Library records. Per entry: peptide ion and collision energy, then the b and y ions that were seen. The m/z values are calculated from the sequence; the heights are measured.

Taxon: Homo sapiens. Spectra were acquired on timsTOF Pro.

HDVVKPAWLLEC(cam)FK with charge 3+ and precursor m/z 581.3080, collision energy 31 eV
253.093 <99> (b2)
338.692 <564> (b6 2+)
352.162 <376> (b3)
374.211 <682> (b7 2+)
451.230 <514> (b4)
454.212 <880> (y3)
467.251 <534> (b8 2+)
523.793 <692> (b9 2+)
579.325 <297> (b5)
580.335 <485> (b10 2+)
582.299 <999> (y9 2+)
583.254 <504> (y4)
644.856 <99> (b11 2+)
646.347 <366> (y10 2+)
696.339 <702> (y5)
724.871 <583> (b12 2+)
745.415 <396> (y12 2+)
747.415 <692> (b7)
802.929 <237> (y13 2+)
809.423 <722> (y6)
995.502 <396> (y7)
1163.592 <237> (y9)

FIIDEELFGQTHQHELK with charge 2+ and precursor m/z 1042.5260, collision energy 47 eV
261.160 <796> (b2)
389.239 <231> (y3)
489.271 <546> (b4)
526.298 <416> (y4)
618.313 <204> (b5)
654.357 <999> (y5)
747.356 <361> (b6)
791.416 <592> (y6)
860.440 <426> (b7)
892.464 <92> (y7)
1007.508 <426> (b8)
1020.522 <92> (y8)
1077.544 <250> (y9)
1224.612 <231> (y10)
1430.695 <287> (b12)
1466.739 <416> (y12)

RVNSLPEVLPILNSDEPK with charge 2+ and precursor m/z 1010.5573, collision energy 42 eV
244.166 <563> (y2)
370.220 <487> (b3)
457.252 <295> (b4)
570.336 <602> (b5)
575.267 <538> (y5)
689.310 <307> (y6)
802.394 <141> (y7)
895.500 <269> (b8)
1008.584 <346> (b9)
1012.531 <999> (y9)
1125.615 <653> (y10)
1218.720 <333> (b11)

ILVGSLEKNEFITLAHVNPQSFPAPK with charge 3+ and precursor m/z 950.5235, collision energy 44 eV
244.166 <211> (y2)
315.203 <199> (y3)
326.244 <261> (b3)
383.265 <292> (b4)
412.255 <589> (y4)
470.297 <273> (b5)
542.306 <354> (b10 2+)
559.324 <397> (y5)
611.322 <428> (y11 2+)
615.840 <459> (b11 2+)
646.356 <999> (y6)
703.383 <751> (y13 2+)
712.424 <465> (b7)
722.906 <645> (b13 2+)
753.907 <348> (y14 2+)
774.414 <316> (y7)
810.449 <459> (y15 2+)
814.967 <502> (b15 2+)
840.519 <292> (b8)
871.467 <354> (y8)
883.496 <323> (b16 2+)
883.983 <323> (y16 2+)
933.030 <223> (b17 2+)
948.504 <285> (y17 2+)
985.510 <527> (y9)
990.052 <316> (b18 2+)
1005.526 <267> (y18 2+)
1069.573 <354> (y19 2+)
1083.604 <74> (b10)
1084.579 <304> (y10)
1102.607 <62> (b20 2+)
1134.095 <428> (y20 2+)
1146.123 <267> (b21 2+)
1190.637 <180> (y21 2+)
1219.658 <149> (b22 2+)
1221.637 <242> (y11)
1230.673 <316> (b11)
1234.153 <161> (y22 2+)
1262.663 <447> (y23 2+)
1292.675 <124> (y12)
1303.703 <186> (b24 2+)
1312.198 <217> (y24 2+)
1343.757 <136> (b12)

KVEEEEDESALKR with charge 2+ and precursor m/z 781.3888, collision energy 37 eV
228.171 <488> (b2)
303.214 <511> (y2)
357.213 <488> (b3)
416.298 <999> (y3)
486.256 <688> (b4)
487.335 <244> (y4)
574.367 <955> (y5)
615.298 <355> (b5)
703.410 <433> (y6)
744.341 <266> (b6)
818.437 <233> (y7)
859.368 <278> (b7)
947.479 <821> (y8)
988.411 <278> (b8)
1076.522 <422> (y9)
1146.480 <111> (b10)
1205.564 <555> (y10)
1334.607 <721> (y11)
1387.659 <411> (b12)
1433.675 <244> (y12)

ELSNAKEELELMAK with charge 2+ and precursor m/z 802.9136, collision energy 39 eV
330.166 <139> (b3)
349.190 <999> (y3)
462.274 <279> (y4)
515.246 <569> (b5)
591.317 <116> (y5)
704.401 <267> (y6)
772.384 <314> (b7)
833.444 <267> (y7)
901.426 <244> (b8)
962.486 <349> (y8)
1090.581 <581> (y9)

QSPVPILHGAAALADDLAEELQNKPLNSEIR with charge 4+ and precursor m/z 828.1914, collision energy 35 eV
216.098 <833> (b2)
288.203 <377> (y2)
313.151 <744> (b3)
366.206 <244> (y6 2+)
414.732 <644> (y7 2+)
417.246 <300> (y3)
571.819 <433> (b12 2+)
599.831 <477> (y10 2+)
618.321 <233> (y5)
628.362 <500> (b13 2+)
656.373 <522> (y11 2+)
720.894 <255> (y12 2+)
721.394 <599> (b15 2+)
731.405 <511> (y6)
735.440 <266> (b7)
778.907 <333> (b16 2+)
785.415 <544> (y13 2+)
820.934 <511> (y14 2+)
828.457 <533> (y7)
934.989 <588> (y16 2+)
935.489 <644> (b19 2+)
956.552 <111> (y8)
992.503 <577> (y17 2+)
1000.557 <477> (b10)
1028.021 <932> (y18 2+)
1056.552 <644> (b21 2+)
1070.595 <322> (y9)
1071.595 <244> (b11)
1084.563 <444> (y19 2+)
1120.082 <155> (y20 2+)
1120.582 <500> (b22 2+)
1142.632 <122> (b12)
1155.600 <855> (y21 2+)
1191.119 <111> (y22 2+)
1219.630 <999> (y23 2+)
1288.159 <599> (y24 2+)
1344.701 <255> (y25 2+)

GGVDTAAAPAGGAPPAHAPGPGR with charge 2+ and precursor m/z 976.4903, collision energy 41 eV
329.193 <999> (y3)
430.193 <206> (b5)
483.267 <852> (y5)
501.230 <147> (b6)
554.305 <896> (y6)
572.267 <617> (b7)
643.305 <705> (b8)
691.363 <338> (y7)
811.394 <191> (b10)
859.453 <162> (y9)
868.416 <338> (b11)
925.437 <749> (b12)
956.506 <309> (y10)
996.474 <793> (b13)
1084.565 <309> (y12)
1212.623 <852> (y14)
1309.676 <382> (y15)
1380.713 <309> (y16)

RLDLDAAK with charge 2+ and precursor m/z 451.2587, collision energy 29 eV
289.187 <345> (y3)
385.219 <300> (b3)
498.303 <278> (b4)
613.330 <999> (b5)
684.367 <273> (b6)
755.405 <224> (b7)

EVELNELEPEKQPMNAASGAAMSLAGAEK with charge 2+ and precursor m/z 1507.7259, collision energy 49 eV
404.214 <315> (y4)
475.251 <631> (y5)
585.288 <263> (b5)
588.335 <710> (y6)
675.367 <683> (y7)
956.457 <999> (b8)
1092.535 <263> (y12)
1438.706 <579> (b12)

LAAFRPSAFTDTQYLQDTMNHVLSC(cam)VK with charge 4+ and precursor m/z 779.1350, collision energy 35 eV
256.166 <253> (b3)
406.212 <500> (y3)
478.753 <224> (y8 2+)
493.244 <376> (y4)
531.790 <376> (b10 2+)
544.273 <232> (y9 2+)
559.335 <326> (b5)
589.304 <673> (b11 2+)
594.797 <340> (y10 2+)
606.328 <181> (y5)
639.828 <224> (b12 2+)
652.310 <391> (y11 2+)
656.388 <521> (b6)
705.396 <427> (y6)
716.340 <319> (y12 2+)
743.420 <333> (b7)
772.882 <340> (y13 2+)
785.388 <253> (b14 2+)
814.457 <152> (b8)
842.455 <253> (y7)
854.413 <999> (y14 2+)
905.960 <87> (b16 2+)
918.443 <282> (y15 2+)
961.525 <427> (b9)
968.966 <355> (y16 2+)
1026.480 <717> (y17 2+)
1062.573 <275> (b10)
1077.004 <253> (y18 2+)
1087.539 <246> (y9)
1150.538 <543> (y19 2+)
1177.600 <94> (b11)
1188.586 <72> (y10)
1278.648 <174> (b12)
1303.613 <253> (y11)